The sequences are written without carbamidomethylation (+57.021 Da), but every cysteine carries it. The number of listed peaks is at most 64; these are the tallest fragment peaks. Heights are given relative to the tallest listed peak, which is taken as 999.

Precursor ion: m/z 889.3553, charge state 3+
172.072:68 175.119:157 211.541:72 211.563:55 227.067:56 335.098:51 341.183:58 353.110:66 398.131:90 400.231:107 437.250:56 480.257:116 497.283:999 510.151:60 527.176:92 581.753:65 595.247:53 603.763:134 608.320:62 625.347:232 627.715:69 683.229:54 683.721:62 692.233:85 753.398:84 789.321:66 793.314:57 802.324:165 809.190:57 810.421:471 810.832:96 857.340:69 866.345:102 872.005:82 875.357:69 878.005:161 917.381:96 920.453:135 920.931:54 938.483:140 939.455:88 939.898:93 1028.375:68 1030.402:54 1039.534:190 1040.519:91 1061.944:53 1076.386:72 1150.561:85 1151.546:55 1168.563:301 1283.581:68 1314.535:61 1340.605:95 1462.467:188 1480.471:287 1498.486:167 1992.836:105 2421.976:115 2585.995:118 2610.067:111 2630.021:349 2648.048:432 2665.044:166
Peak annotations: internal-GN = 172.072, y_1 = 175.119, b_2-H2O = 227.067, b_4-H2O = 398.131, y_3 = 400.231, y_4-NH3 = 480.257, y_4 = 497.283, b_5-H2O = 527.176, y_5-NH3 = 608.320, y_5 = 625.347, b_12-H2O 2+ = 683.229, b_12-NH3 2+ = 683.721, b_12 2+ = 692.233, y_6 = 753.398, y_7 = 810.421, y_15-H2O 2+ = 866.345, y_15 2+ = 875.357, y_8 = 938.483, y_9 = 1039.534, b_19-H2O 2+ = 1076.386, y_10-H2O = 1150.561, y_10-NH3 = 1151.546, y_10 = 1168.563, y_11 = 1283.581, y_12 = 1340.605, b_13-H2O = 1480.471, b_13 = 1498.486, y_17 = 1992.836, y_21 = 2421.976
First choice: EDGNEEDKENQGDETQGQQPPQR and a calcium ion in place of two protons (+37.947 Da), position not fixed by the fragments
How sure: 90%
Observed mass: 2665.044 Da

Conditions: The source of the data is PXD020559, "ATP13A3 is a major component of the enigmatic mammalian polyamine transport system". The material is from Cricetulus griseus. Recorded for this sample: strain: CHO cells; material: cells; extract: membrane fraction. Cleavage enzyme: trypsin. The experiment used Q Exactive HF as its mass spectrometer. Peaks come from MaxQuant's processed lists, in which most multiply charged fragments are given as 1+.